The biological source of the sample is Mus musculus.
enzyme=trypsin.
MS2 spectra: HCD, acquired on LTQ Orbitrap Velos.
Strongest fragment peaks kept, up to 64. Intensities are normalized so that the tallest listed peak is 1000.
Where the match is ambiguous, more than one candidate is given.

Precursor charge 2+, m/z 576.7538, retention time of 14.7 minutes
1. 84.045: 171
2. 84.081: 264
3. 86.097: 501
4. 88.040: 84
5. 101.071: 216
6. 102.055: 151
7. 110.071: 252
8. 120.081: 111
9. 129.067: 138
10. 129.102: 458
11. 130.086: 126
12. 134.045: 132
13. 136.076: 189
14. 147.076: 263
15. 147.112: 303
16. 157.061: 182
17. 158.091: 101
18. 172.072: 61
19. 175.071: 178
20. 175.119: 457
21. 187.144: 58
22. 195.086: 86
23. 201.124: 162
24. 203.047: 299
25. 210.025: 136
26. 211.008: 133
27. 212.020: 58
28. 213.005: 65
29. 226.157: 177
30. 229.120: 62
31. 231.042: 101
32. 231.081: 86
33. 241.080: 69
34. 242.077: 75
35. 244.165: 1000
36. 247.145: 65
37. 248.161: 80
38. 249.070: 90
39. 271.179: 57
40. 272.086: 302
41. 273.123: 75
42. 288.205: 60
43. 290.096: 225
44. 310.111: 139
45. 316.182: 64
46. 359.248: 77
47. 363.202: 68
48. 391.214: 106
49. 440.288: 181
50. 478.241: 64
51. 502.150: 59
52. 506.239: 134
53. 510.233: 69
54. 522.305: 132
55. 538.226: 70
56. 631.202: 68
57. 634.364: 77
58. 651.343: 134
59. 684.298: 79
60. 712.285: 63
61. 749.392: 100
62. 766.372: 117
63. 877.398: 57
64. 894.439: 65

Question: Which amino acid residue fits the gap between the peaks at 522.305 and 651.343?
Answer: The residue matching the gap of 129.038 is glutamate (E), residue mass 129.043.

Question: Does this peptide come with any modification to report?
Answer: Yes. Modification(s): oxidation on M1 and dehydration on E2.

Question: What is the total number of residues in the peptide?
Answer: The peptide has 9 residues.

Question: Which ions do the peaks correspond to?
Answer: 175.119 y1+ +R, 288.205 y2+ +L, 522.305 y4+ +YA, 651.343 y5+ +E, 766.372 y6+ +D, 894.439 y7+ +Q, 631.202 b5+, 158.091 y1-NH3+, 271.179 y2-NH3+, 877.398 y7-NH3+, 231.081 a2+, 84.045 imm E-H2O, 86.097 imm L/I, 88.040 imm D, 101.071 imm Q, 102.055 imm E, 136.076 imm Y

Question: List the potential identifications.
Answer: M(ox)E(-h2o)QDEYALR
Probability correct: 0.90

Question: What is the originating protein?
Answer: Trifunctional enzyme subunit beta, mitochondrial (Hadhb, Q99JY0), residues 240 to 248.